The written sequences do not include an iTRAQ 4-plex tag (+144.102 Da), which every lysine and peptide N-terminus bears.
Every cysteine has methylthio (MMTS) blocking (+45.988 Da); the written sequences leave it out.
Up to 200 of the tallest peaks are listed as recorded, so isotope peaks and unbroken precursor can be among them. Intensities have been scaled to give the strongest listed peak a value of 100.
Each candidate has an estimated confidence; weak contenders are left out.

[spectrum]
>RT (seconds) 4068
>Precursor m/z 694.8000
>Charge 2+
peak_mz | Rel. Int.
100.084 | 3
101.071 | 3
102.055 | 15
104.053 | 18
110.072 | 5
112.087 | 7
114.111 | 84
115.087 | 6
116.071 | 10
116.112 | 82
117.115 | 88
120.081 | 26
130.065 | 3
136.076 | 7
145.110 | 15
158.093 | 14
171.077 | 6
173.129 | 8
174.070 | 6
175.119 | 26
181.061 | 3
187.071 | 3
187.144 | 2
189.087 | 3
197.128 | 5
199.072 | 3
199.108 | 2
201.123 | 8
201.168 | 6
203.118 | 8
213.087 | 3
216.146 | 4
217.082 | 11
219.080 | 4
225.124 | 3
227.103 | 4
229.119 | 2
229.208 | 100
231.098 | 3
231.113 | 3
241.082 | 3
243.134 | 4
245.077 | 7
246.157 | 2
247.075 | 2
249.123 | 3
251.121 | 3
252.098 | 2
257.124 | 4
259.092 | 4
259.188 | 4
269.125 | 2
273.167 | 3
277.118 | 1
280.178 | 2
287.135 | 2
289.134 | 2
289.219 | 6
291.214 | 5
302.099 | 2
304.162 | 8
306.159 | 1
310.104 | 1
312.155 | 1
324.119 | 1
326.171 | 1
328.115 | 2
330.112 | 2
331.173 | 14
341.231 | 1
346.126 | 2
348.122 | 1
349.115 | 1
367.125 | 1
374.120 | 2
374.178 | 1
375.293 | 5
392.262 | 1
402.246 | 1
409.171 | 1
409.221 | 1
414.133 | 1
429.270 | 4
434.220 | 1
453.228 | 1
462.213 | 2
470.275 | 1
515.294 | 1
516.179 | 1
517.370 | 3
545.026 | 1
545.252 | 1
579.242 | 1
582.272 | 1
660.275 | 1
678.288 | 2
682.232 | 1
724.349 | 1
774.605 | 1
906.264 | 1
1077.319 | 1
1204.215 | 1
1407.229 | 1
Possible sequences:
1. ADMTDEEFMR	99%
Chemical formula: C54[13C]3H89N14[15N]O21S2
Calculated monoisotopic mass: 1387.5870 Da
Error: -1.1 ppm
Bonds covered: 8 of 9
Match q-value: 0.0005
From protein: Protein bassoon (Bsn, O88737)
Residues: 849-858
Precursor neutral mass: 1387.585 Da
Peak identities:
* 102.055 = immonium E
* 104.053 = immonium M
* 112.087 = immonium R-17
* 114.111 = tag reporter
* 116.112 = tag reporter
* 117.115 = tag reporter
* 120.081 = immonium F
* 145.110 = intact tag
* 158.093 = y1-17
* 175.119 = y1
* 216.146 = b1
* 289.134 = y2-17
* 306.159 = y2
* 328.115 = int TDE-18
* 330.112 = int DMT-18
* 331.173 = b2
* 346.126 = int TDE
* 348.122 = int DMT
* 374.120 = int DEE
* 434.220 = a3
* 453.228 = y3
* 462.213 = b3
* 545.252 = b4-18
* 582.272 = y4
* 660.275 = b5-18
* 678.288 = b5

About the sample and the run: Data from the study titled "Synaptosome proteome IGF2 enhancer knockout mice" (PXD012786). Origin (species): Mus musculus. Experimental condition: strain: 129S1 background; material: striatal synaptosomes; itraq channels: wild type and Igf2 enhancer knockout striatum pools. Enzyme: trypsin. Which instrument? Q Exactive.